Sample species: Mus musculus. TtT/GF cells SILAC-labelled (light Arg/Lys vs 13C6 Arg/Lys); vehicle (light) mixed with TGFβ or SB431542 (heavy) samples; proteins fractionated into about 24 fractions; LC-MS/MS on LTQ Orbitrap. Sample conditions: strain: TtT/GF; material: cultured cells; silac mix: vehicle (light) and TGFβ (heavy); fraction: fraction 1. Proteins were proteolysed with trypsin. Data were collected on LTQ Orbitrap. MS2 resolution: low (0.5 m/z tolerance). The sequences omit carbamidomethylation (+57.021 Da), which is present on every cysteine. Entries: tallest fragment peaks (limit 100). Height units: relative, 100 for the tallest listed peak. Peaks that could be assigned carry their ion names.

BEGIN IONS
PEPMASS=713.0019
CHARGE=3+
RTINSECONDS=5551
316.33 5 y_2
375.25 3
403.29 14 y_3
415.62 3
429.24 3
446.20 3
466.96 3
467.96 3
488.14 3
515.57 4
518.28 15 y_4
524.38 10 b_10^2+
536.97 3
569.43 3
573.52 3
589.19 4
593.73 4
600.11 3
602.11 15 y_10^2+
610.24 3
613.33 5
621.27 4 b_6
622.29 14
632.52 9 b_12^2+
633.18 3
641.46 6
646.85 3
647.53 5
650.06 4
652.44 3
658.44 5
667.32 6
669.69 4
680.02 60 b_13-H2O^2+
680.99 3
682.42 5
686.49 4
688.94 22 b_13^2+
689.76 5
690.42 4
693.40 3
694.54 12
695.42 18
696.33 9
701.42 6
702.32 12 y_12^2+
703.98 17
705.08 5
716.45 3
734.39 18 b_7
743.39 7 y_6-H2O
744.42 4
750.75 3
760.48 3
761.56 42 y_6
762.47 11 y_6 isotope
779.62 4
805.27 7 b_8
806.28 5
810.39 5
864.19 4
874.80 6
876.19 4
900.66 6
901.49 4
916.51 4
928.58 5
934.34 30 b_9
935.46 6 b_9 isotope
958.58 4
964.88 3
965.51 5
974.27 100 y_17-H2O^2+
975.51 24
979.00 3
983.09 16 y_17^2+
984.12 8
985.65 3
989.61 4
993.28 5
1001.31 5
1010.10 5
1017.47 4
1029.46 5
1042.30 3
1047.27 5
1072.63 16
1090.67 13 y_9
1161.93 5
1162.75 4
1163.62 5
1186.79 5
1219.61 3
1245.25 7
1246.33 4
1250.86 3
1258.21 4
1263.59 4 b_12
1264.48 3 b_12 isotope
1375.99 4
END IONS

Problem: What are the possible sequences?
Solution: TAFDDAIAELDTLNEDSYK[Label:13C(6)]
Estimated confidence: secure

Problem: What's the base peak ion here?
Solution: Ion y_17-H2O^2+ is the peak at m/z 974.27: the last 17 residues (FDDAIAELDTLNEDSYK), charge 2+ after loss of water.

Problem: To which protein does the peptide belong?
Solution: 14-3-3 protein gamma (Ywhag, P61982), residues 199 to 217.

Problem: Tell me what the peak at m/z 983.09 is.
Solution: That peak, m/z 983.09, is y_17^2+: the last 17 residues (FDDAIAELDTLNEDSYK), charge 2+.